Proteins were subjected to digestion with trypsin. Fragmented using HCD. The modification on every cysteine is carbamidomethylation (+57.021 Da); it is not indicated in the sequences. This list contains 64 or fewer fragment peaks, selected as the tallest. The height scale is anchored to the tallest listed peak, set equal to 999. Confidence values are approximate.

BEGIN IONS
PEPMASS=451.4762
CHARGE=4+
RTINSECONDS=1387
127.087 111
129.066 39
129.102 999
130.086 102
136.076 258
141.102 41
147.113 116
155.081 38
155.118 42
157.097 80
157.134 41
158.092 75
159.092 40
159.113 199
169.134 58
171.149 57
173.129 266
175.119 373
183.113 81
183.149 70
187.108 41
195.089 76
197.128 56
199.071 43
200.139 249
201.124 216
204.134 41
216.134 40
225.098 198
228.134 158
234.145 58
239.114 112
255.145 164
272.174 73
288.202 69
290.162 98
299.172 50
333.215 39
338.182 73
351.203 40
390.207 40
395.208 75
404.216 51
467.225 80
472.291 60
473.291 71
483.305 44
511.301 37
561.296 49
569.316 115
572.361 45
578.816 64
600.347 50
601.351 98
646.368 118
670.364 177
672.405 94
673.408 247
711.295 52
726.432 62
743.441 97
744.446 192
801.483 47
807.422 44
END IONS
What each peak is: 175.119 y1; 288.202 y2; 569.316 y5; 670.364 y6; 807.422 y7; 404.216 y7(2+); 225.098 b2; 338.182 b3; 467.225 b4; 711.295 b6; 158.092 y1-NH3; 395.208 y7-H2O(2+)
Putative peptide: HSLEEDLATHTSGHLR
Certainty: 99%
Theoretical neutral mass: 1801.8707 Da
Cleavages seen: 9 of 15
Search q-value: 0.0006
Precursor neutral mass: 1801.876 Da
Residues whose order the peaks leave open: H1-S2, E5-D6, L7-T9, S12-H14